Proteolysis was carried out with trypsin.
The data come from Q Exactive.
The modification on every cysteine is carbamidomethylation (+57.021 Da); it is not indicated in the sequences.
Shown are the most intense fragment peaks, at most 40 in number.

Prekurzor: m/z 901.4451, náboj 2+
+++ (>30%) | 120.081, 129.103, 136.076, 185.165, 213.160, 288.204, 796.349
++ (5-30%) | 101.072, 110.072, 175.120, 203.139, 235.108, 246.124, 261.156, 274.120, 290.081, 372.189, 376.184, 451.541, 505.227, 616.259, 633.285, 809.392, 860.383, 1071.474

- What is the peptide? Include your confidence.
  IVFSGNLFQYQEDNK, near certain

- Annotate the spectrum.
  261.156 -> y2; 376.184 -> y3; 505.227 -> y4; 633.285 -> y5; 796.349 -> y6; 1071.474 -> y8; 213.160 -> b2; 129.103 -> y1-H2O; 616.259 -> y5-NH3; 185.165 -> a2; 235.108 -> int. FS; 372.189 -> int. SGNL; 101.072 -> imm(Q); 120.081 -> imm(F); 136.076 -> imm(Y)

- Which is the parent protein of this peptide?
  Protein Niban 2 (NIBAN2, A0A9L0SAP2), residues 143 to 157.

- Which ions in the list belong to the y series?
  y2, y3, y4, y5, y6 and y8.

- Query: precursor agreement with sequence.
  Against the calculated m/z of 901.4414, the error is +4.1 ppm.